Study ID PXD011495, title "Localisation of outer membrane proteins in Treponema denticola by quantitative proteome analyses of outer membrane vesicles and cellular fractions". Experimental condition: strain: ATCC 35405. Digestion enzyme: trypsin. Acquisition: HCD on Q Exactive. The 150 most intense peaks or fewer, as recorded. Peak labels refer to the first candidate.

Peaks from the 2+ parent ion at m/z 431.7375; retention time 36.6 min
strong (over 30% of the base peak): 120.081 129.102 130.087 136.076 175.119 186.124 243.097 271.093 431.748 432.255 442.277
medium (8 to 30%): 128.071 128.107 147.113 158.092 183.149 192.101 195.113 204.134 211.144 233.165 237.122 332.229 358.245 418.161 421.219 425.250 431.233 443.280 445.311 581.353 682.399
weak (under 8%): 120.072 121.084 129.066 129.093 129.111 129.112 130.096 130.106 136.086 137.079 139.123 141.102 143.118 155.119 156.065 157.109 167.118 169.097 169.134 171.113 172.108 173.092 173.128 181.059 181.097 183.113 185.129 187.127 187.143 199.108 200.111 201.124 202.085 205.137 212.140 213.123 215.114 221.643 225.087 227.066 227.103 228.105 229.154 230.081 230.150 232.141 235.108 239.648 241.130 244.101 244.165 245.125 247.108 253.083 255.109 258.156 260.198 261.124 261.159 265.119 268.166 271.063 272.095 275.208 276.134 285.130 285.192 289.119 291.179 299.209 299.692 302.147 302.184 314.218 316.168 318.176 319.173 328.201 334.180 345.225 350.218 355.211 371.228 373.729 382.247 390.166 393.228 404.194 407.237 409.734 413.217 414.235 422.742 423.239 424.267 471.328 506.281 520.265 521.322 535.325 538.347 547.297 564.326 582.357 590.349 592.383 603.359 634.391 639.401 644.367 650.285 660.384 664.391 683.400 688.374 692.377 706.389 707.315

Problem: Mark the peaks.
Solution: 147.113: y1 +K, 275.208: y2 +K, 332.229: y3 +G, 445.311: y4 +I, 592.383: y5 +F, 156.065: b1 +(+26.02)-E, 271.093: b2 +D, 418.161: b3 +F, 129.102: y1-H2O, 130.087: y1-NH3, 314.218: y3-H2O, 253.083: b2-H2O, 128.071: a1, 243.097: a2, 390.166: a3, 299.209: int(IGK), 120.081: imm F, 121.084: imm F+i, 244.101: a2+i, 272.095: b2+i

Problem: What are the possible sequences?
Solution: (+26.02)-EDFIGKK 85%

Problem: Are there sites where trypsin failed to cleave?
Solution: Yes: after K6 (1 in all).

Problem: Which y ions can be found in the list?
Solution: y1, y2, y3, y4 and y5.

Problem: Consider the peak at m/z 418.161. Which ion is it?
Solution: At m/z 418.161 the ion is b3, which denotes the first 3 residues (EDF), charge 1+.